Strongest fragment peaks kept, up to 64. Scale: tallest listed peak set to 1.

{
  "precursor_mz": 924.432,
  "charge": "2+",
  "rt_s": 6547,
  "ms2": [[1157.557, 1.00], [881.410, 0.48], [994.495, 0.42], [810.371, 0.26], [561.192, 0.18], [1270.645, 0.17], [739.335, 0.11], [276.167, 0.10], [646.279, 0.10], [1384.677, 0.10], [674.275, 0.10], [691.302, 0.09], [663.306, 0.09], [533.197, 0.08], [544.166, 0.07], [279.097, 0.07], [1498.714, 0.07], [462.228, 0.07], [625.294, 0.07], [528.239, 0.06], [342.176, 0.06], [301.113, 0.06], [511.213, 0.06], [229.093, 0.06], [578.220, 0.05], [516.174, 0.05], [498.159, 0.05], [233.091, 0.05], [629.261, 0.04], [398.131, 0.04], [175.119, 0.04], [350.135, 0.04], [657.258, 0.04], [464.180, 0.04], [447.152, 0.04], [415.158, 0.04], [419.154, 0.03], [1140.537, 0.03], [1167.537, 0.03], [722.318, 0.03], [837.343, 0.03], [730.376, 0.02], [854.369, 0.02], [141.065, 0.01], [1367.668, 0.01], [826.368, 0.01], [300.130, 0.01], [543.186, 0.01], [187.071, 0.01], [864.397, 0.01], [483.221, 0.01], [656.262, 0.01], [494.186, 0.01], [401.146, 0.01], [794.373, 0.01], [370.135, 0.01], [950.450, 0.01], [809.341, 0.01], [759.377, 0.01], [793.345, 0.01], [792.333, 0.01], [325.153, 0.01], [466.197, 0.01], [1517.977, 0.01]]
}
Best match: YDANNIYLAANYGETR
Confidence in the match: 99%
Modified residues: none
Elemental formula: C81H118N22O28
Theoretical neutral mass: 1846.8486 Da
Backbone bonds with an ion: 13 of 15
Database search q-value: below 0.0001
Protein match: Outer membrane porin F (ompF, P02931)
Annotation: 175.119 y1; 187.071 DA internal; 229.093 NN internal; 276.167 y2; 279.097 b2; 300.130 ANN internal; 301.113 DAN internal; 342.176 NNI internal; 350.135 b3; 415.158 DANN internal; 447.152 b4-NH3; 462.228 y4; 464.180 b4; 561.192 b5-NH3; 578.220 b5; 625.294 y5; 663.306 a6; 674.275 b6-NH3; 691.302 b6; 722.318 y6-NH3; 739.335 y6; 793.345 y7-NH3; 810.371 y7; 826.368 a7; 837.343 b7-NH3; 854.369 b7; 881.410 y8; 994.495 y9; 1140.537 y10-NH3; 1157.557 y10; 1270.645 y11; 1367.668 y12-NH3; 1384.677 y12; 1498.714 y13

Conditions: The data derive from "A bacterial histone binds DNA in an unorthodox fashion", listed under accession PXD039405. Conditions of this sample: organism: Bdellovibrio bacteriovorus; material: cells; extract: whole cell extract; method: Q Exactive, HCD, 120 min gradient. Cleavage enzyme: trypsin. Note that fragmentation was by HCD.